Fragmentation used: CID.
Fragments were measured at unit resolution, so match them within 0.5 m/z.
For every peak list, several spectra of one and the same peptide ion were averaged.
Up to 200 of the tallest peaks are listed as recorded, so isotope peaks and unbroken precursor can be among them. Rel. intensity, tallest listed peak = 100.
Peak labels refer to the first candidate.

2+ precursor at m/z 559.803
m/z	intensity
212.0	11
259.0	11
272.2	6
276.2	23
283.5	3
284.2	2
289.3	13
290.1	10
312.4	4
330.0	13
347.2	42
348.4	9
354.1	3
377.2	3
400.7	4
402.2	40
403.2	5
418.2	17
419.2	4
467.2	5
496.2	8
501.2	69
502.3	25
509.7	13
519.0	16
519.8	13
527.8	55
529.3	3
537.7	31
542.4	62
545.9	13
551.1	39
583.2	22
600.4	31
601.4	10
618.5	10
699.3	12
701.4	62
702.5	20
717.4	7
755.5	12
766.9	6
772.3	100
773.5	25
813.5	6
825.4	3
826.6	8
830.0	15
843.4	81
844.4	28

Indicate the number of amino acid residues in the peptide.
Length: 10 residues.

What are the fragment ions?
289.3 y2, 402.2 y3, 501.2 y4, 600.4 y5, 701.4 y6, 772.3 y7, 843.4 y8, 276.2 b2, 347.2 b3, 418.2 b4, 519.0 b5, 618.5 b6, 717.4 b7, 272.2 y2-NH3, 755.5 y7-NH3, 825.4 y8-H2O, 259.0 b2-NH3, 330.0 b3-NH3, 699.3 b7-H2O, 813.5 b8-NH3, 551.1 parent-H2O(2+), 403.2 y3 iso1, 419.2 b4 iso1, 502.3 y4 iso1, 601.4 y5 iso1, 702.5 y6 iso1, 844.4 y8 iso1

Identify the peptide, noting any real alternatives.
M[Oxidation]QAATVVINR 0.99

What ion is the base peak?
Ion: y7. m/z: 772.3. Corresponds to the last 7 residues (ATVVINR), charge 1+.

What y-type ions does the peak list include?
y2, y3, y4, y5, y6, y7 and y8.